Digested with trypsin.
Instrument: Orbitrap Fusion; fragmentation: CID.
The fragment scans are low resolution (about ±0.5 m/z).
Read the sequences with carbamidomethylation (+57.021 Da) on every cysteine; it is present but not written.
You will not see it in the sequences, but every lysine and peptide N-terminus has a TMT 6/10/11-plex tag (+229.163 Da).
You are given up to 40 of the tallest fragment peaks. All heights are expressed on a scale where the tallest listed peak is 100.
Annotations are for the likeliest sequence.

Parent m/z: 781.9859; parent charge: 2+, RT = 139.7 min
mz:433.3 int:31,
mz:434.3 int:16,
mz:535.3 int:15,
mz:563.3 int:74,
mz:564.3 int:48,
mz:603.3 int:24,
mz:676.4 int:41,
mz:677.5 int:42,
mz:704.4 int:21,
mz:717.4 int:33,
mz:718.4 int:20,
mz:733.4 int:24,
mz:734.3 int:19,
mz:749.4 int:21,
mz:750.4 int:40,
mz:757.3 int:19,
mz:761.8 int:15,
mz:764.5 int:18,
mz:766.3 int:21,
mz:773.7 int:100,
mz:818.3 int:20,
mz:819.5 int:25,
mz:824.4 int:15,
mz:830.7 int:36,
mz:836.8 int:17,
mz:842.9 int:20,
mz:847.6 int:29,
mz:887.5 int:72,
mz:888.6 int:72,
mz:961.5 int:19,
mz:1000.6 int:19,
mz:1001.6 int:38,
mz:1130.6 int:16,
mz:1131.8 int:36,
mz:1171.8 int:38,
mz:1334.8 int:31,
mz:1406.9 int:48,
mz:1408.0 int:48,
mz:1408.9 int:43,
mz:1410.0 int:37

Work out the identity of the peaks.
433.3 → y2 +GK
603.3 → y4 +GI
717.4 → y5 +N
830.7 → y6 +L
887.5 → y7 +G
1000.6 → y8 +I
563.3 → b3 +YGL
676.4 → b4 +I
733.4 → b5 +G
1130.6 → b9
535.3 → a3
718.4 → y5 M+1

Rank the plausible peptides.
YGLIGLNGIGK
Probability correct: 99%

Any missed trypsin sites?
Missed cleavages: none.

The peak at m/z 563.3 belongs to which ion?
The peak at m/z 563.3 is b3: the first 3 residues (YGL), charge 1+.

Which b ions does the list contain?
b3, b4, b5 and b9.

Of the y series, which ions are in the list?
y2, y4, y5, y6, y7 and y8.